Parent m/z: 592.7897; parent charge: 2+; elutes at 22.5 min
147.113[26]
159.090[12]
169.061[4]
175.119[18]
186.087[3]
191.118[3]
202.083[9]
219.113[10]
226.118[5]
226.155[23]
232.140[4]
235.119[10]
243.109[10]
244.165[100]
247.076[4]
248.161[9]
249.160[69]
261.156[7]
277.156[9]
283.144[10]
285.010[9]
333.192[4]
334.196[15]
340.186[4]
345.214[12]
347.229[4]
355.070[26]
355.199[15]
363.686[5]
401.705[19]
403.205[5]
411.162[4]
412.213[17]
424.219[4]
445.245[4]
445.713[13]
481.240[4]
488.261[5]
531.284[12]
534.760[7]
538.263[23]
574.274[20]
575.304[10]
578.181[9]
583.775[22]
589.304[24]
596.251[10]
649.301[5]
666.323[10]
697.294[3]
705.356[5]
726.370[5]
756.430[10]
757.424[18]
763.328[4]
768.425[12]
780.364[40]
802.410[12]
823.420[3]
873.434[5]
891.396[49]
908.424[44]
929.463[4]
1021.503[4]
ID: YLQNQGGYNK
Probability: 0.99
Modifications: none | Molecular formula: C52H77N15O17 | Theoretical neutral mass: 1183.5622 Da | Precursor mass error: +2.2 ppm | Share of listed intensity explained: 34% | Backbone bonds with an ion: 9 of 9 | Neutral mass: 1183.565 Da
Peaks accounted for:
147.113 y1
243.109 internal QGG
249.160 a2
261.156 y2
277.156 b2
424.219 y3
481.240 y4
538.263 y5
649.301 y6-NH3
666.323 y6
780.364 y7
891.396 y8-NH3
908.424 y8
1021.503 y9

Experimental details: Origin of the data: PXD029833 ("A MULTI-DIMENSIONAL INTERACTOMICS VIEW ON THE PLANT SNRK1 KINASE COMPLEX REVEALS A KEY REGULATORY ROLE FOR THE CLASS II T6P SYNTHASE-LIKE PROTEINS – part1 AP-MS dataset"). The sample was sourced from Arabidopsis thaliana. Protein digestion was performed with trypsin.